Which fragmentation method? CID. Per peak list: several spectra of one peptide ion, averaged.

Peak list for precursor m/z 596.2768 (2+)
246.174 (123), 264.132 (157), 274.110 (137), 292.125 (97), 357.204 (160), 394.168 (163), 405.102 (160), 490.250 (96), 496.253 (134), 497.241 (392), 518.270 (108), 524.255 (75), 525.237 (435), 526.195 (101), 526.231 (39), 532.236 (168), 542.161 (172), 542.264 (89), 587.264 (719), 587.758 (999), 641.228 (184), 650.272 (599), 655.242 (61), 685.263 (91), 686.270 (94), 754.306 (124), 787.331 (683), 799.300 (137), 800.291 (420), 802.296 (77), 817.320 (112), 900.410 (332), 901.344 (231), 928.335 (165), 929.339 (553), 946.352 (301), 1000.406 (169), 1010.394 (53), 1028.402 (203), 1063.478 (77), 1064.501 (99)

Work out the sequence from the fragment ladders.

Neutral precursor mass: 1190.539 Da, from m/z 596.2768 at charge 2+.

y ladder (C-terminus first), start = water + proton (19.018):
y2 246.174: +227.156 = perhaps A + R, or K + V (order unknown)
y4 490.250: +244.076 = perhaps D + E, or M(+15.99) + P (order unknown)
y? 650.272: +160.022 = perhaps C + G (order unknown)
y? 787.331: +137.059 = H
y? 900.410: +113.079 = L/I
y? 1063.478: +163.068 = Y
From: last y ion; to: whole peptide (MH+); difference: 128.07 = Q

Start at 1.007 (a proton) and follow the b series from the N-terminus:
b2 292.125: +291.118 = perhaps Q + Y (order unknown)
b4 542.264: +250.139 = perhaps H + L/I (order unknown)
b? 817.320: +275.056 = an open gap
b? 946.352: +129.032 = E
Mass difference, last b ion to MH+ minus H2O: 227.18 = an open gap

Between the cleavages of b 817.320 and y 490.250, by the precursor mass: 115.02 = D

Partial sequence: QYLH[gap 160.022]DE[gap 227.156]. I and L are not distinguished.

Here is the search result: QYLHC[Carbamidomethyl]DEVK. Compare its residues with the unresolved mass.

The gap of 160.022 is C[Carbamidomethyl], calculated 160.031.
The gap of 227.156 is VK, calculated 227.163.
Peptide mass: 1190.539 Da (calculated).

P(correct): 0.99
Matched peaks: 587.758 p-NH3++, 587.264 p-H2O++, 787.331 y6+, 650.272 y5+, 929.339 b7-NH3+, 525.237 b4-NH3+, 800.291 b6-NH3+, 900.410 y7+, 946.352 b7+, 1028.402 b8-NH3+, 542.161 int. HC[Carbamidomethyl]DE, 532.236 y8++, 928.335 b7-H2O+, 394.168 y6++, 357.204 y3-H2O+, 405.102 int. C[Carbamidomethyl]DE, 264.132 a2+, 274.110 b2-H2O+, 799.300 b6-H2O+, 246.174 y2+, 817.320 b6+, 526.195 int. LHC[Carbamidomethyl]D, 292.125 b2+, 490.250 y4+, 685.263 b5-NH3+, 542.264 b4+, 1063.478 y8+, 524.255 b4-H2O+